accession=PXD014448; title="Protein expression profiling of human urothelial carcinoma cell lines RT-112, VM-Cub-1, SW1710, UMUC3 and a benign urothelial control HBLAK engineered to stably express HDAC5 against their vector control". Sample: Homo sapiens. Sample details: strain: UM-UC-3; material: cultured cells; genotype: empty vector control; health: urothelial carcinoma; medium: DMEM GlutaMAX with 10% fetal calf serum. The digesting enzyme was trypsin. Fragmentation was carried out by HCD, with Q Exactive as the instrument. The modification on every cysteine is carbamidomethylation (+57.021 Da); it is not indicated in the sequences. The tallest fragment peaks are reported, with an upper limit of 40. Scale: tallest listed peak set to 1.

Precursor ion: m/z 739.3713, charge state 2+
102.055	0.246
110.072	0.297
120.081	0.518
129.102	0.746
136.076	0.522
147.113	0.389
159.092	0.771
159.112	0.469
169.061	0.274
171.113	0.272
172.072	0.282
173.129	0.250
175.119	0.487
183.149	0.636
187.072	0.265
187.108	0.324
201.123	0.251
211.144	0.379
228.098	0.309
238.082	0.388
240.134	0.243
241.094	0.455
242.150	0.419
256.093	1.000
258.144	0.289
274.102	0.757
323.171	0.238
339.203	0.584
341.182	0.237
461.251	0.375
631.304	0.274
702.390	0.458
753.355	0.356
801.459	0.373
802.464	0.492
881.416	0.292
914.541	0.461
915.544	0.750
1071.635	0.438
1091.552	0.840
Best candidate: EGSLPLQYEWQK (99%)
PTMs: none; Molecular formula: C68H100N16O21; Calculated mass: 1476.7249 Da; Precursor error: +2.1 ppm; Share of listed intensity explained: 44%; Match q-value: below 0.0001; Protein's organism: Homo sapiens; Precursor neutral mass: 1476.728 Da
Labelled peaks: 102.055 [a1] | 129.102 [y1-H2O] | 136.076 [imm. Y] | 147.113 [y1] | 159.092 [imm. W] | 169.061 [b2-H2O] | 187.072 [b2] | 256.093 [b3-H2O] | 258.144 [y2-NH3] | 274.102 [b3] | 339.203 [int. PLQ] | 461.251 [y3] | 753.355 [y5] | 881.416 [y6] | 1091.552 [y8]